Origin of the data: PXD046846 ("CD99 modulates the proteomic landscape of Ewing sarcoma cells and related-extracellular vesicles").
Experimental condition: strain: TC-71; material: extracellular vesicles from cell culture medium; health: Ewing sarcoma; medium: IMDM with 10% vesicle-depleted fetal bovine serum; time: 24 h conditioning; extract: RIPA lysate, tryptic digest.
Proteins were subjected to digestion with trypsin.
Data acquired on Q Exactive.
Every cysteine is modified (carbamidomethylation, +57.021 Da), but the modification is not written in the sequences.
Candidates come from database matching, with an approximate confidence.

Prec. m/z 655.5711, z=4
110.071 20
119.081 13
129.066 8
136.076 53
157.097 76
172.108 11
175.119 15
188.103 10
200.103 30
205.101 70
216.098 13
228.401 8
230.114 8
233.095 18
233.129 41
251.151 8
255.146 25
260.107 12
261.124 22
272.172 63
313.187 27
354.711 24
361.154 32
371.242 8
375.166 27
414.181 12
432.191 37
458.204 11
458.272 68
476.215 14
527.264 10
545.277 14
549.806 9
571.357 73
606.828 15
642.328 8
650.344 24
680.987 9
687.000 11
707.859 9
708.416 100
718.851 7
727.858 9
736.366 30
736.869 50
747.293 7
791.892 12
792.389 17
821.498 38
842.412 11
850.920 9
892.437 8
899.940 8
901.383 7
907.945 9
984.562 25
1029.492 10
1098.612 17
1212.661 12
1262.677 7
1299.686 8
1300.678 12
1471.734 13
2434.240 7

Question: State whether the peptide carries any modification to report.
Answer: Yes, it bears deamidation on N12.

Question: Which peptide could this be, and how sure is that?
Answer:
1. TMQALPYNTQGN[Deamidated]SNNYLHLSVPR (99%)

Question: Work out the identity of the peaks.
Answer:
110.07 → imm H
136.08 → imm Y
172.11 → internal QA-CO
175.12 → y1
188.10 → internal NT-CO
200.10 → internal QA
205.10 → a2
216.10 → internal NT
230.11 → internal TQ
233.10 → b2
233.13 → internal PY-CO
251.15 → internal LH
255.15 → y2-NH3
260.11 → internal MQ
261.12 → internal PY
272.17 → y2
313.19 → internal QAL
354.71 → y6++
361.15 → b3
371.24 → y3
375.17 → internal PYN
414.18 → b4-H2O
432.19 → b4
458.27 → y4
476.22 → internal PYNT
527.26 → b5-H2O
545.28 → b5
549.81 → y9++
571.36 → y5
606.83 → y10++
642.33 → b6
650.34 → y11++
707.86 → y12++
708.42 → y6
727.86 → y13-NH3++
736.37 → y13++
736.87 → y13++ M+1
791.89 → y14-NH3++
792.39 → y14-NH3++ M+1
821.50 → y7
842.41 → y15-NH3++
850.92 → y15++
907.95 → y16++
984.56 → y8
1029.49 → y18-NH3++
1098.61 → y9
1299.69 → y11
1471.73 → y13

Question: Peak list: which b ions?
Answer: b2, b3, b4, b5 and b6.

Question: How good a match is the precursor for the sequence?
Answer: The mass error is +0.2 ppm, as the calculated m/z is 655.5710.